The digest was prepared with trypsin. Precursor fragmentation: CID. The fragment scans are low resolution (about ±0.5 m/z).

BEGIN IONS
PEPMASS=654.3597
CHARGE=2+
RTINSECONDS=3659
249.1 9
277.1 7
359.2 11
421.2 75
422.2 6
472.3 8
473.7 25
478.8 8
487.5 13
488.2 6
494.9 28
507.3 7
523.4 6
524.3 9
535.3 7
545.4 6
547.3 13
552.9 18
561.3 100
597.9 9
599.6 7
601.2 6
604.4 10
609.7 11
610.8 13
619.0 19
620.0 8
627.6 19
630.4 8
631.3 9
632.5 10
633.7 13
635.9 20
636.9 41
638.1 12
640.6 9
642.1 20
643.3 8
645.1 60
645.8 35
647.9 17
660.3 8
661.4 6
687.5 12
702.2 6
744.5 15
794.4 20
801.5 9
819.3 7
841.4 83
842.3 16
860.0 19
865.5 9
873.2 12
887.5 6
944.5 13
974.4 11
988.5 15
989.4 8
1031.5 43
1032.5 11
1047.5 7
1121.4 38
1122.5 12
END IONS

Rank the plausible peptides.
#1 LYSGNLGMIALR (almost certain, 99%)

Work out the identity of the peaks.
a2: 249.1
b2: 277.1
y3: 359.2
b4: 421.2
b4 13C: 422.2
y4: 472.3
b5: 535.3
y11++: 597.9
b6-H2O: 630.4
b6-NH3: 631.3
p-H2O++: 645.1
y6: 660.3
b7-H2O: 687.5
b8-NH3: 819.3
y8: 887.5
y9: 944.5
y10: 1031.5
y10 13C: 1032.5

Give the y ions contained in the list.
y3, y4, y6, y8, y9, y10 and y11.